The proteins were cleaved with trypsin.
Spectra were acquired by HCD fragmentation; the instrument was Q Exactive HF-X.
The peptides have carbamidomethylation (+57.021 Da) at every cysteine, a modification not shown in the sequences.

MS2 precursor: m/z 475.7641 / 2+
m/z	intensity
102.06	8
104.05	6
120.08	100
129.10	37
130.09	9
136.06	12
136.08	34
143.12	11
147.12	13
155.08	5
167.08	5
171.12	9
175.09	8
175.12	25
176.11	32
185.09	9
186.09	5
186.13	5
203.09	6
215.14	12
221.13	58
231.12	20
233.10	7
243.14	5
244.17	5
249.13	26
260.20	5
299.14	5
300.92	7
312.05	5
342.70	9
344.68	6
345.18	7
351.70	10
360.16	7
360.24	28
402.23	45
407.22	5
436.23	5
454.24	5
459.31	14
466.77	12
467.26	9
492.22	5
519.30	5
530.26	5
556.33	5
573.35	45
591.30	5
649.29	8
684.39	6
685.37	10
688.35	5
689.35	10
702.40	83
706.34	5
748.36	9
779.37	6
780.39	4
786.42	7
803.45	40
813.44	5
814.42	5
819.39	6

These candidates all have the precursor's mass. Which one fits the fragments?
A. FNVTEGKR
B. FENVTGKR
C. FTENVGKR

FTENVGKR, choice C. b and y ions matched in the spectrum: 4 for A, 4 for B and 10 for C.

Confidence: 0.99
Explained peaks: immonium E 102.06, immonium F 120.08, y1 175.12, int GK 186.13, a2 221.13, b2-H2O 231.12, b2 249.13, y6-H2O++ 342.70, y6++ 351.70, y3 360.24, y7++ 402.23, y4 459.31, b4 492.22, y5-NH3 556.33, y5 573.35, y6-H2O 684.39, y6-NH3 685.37, y6 702.40, y7-NH3 786.42, y7 803.45